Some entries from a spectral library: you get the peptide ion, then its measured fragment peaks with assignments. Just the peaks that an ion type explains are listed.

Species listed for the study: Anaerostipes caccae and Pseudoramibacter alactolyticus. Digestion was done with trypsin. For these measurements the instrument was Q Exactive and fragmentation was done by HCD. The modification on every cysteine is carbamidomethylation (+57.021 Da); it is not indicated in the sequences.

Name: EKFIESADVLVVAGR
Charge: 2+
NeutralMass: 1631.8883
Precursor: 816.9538
peakList:
- [120.081, 11, "Imm-F"]
- [175.119, 12, "y1"]
- [185.165, 6, "internal VL-CO"]
- [213.161, 4, "internal VL"]
- [232.140, 5, "y2"]
- [233.166, 12, "internal FI-CO"]
- [240.134, 48, "b2-H2O"]
- [258.145, 24, "b2"]
- [261.160, 8, "internal FI"]
- [303.178, 13, "y3"]
- [387.204, 17, "b3-H2O"]
- [402.247, 15, "y4"]
- [405.214, 48, "b3"]
- [500.289, 7, "b4-H2O"]
- [501.315, 4, "y5"]
- [518.300, 12, "b4"]
- [614.403, 20, "y6"]
- [713.474, 30, "y7"]
- [752.431, 11, "y14^2+"]
- [807.941, 12, "parent-H2O^2+"]
- [828.486, 23, "y8"]
- [899.535, 29, "y9"]
- [986.565, 85, "y10"]
- [1097.588, 8, "y11-H2O"]
- [1115.605, 100, "y11"]
- [1228.694, 76, "y12"]
- [1375.759, 72, "y13"]
ID confidence: 0.99

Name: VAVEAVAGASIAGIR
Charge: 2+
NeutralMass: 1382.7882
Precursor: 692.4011
peakList:
- [143.118, 29, "a2"]
- [171.113, 49, "b2"]
- [175.119, 23, "y1"]
- [242.149, 21, "internal AVA"]
- [270.181, 25, "b3"]
- [300.155, 36, "internal AVE"]
- [371.190, 29, "internal AVEA"]
- [399.224, 15, "b4"]
- [470.263, 27, "b5"]
- [616.373, 13, "y6"]
- [744.438, 78, "y8"]
- [815.473, 100, "y9"]
- [914.544, 50, "y10"]
- [985.579, 45, "y11"]
- [1114.629, 28, "y12"]
ID confidence: 0.99